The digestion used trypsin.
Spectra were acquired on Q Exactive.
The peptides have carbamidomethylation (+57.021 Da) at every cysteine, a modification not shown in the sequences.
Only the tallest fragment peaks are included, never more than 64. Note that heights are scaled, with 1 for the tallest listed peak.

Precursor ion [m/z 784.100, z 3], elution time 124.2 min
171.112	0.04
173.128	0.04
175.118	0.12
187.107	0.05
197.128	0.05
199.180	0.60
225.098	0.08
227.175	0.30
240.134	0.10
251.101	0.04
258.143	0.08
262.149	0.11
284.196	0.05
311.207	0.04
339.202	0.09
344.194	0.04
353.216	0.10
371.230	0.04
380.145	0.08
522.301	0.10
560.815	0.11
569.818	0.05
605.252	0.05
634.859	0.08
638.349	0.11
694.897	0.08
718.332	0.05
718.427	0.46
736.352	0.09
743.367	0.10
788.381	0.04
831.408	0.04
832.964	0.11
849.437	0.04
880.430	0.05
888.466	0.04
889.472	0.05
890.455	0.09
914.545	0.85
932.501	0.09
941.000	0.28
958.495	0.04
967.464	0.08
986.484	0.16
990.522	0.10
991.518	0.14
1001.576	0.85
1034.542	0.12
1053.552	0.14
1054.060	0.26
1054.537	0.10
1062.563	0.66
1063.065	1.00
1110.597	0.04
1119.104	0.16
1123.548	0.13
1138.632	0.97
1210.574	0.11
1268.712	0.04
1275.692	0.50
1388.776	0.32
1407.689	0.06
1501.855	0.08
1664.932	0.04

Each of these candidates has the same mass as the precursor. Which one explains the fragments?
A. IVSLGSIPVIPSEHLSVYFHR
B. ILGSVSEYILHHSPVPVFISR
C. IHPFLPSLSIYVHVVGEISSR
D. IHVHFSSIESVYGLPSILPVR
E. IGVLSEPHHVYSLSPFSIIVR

Choose B, ILGSVSEYILHHSPVPVFISR.

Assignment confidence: confident
Peak identities: 1063.065: y19++ iso1 | 1138.632: y10 | 1001.576: y9 | 914.545: y8 | 1062.563: y19++ | 199.180: a2 | 1275.692: y11 | 718.427: y6 | 1388.776: y12 | 227.175: b2 | 941.000: y16++ | 1054.060: y19-NH3++ | 1119.104: y20++ | 1053.552: y19-H2O++ | 175.118: y1 | 832.964: y14++ | 638.349: y11++ | 560.815: y10-H2O++ | 262.149: y2 | 240.134: int LGS-H2O | 353.216: b4-H2O | 990.522: y17++ | 522.301: y4 | 932.501: y16-NH3++ | 1501.855: y13 | 258.143: int LGS | 694.897: y12++ | 225.098: int HS | 380.145: int SEY | 284.196: b3 | 187.107: int SV | 197.128: int PV | 569.818: y10++ | 344.194: int PVF | 849.437: b8 | 171.112: int LG | 371.230: b4 | 1664.932: y14 | 1110.597: y20-NH3++